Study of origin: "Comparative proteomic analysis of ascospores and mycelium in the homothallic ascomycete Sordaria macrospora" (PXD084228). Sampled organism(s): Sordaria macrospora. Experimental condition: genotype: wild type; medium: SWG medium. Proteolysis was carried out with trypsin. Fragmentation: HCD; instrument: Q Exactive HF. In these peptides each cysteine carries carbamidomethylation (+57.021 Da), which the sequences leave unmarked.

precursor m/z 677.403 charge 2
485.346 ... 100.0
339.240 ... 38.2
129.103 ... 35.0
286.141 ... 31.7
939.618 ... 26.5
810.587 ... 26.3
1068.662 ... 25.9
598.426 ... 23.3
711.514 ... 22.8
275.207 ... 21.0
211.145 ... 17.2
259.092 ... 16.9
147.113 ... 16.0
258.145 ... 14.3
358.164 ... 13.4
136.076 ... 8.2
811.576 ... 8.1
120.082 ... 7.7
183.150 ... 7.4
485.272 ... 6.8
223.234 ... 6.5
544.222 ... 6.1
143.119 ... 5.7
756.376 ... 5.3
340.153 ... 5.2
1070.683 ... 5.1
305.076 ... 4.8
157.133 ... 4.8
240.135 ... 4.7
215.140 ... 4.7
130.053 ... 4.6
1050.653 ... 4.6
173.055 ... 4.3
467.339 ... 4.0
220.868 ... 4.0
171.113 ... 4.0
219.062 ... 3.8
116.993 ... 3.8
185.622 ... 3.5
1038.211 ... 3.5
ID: DGIEEVLLPLKK
Posterior probability: 99%
PTMs: none | Elemental formula: C62H108N14O19 | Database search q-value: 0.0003 | From protein: Proteasome subunit beta type-6 (SMACR_04232, A0A8S8ZPC5) | Location: 253-264 | Precursor neutral mass: 1352.791 Da
Fragment ions: y1 147.113 | y2 275.207 | y4 485.346 | y5 598.426 | y6 711.514 | y7 810.587 | y8 939.618 | y9 1068.662 | b2 173.055 | b3 286.141 | b5 544.222 | b7 756.376 | y1-H2O 129.103 | y9-H2O 1050.653 | a3 258.145 | internal GI-CO 143.119 | internal GI 171.113 | internal LP-CO 183.150 | internal LP 211.145 | internal EE 259.092 | internal PLK 339.240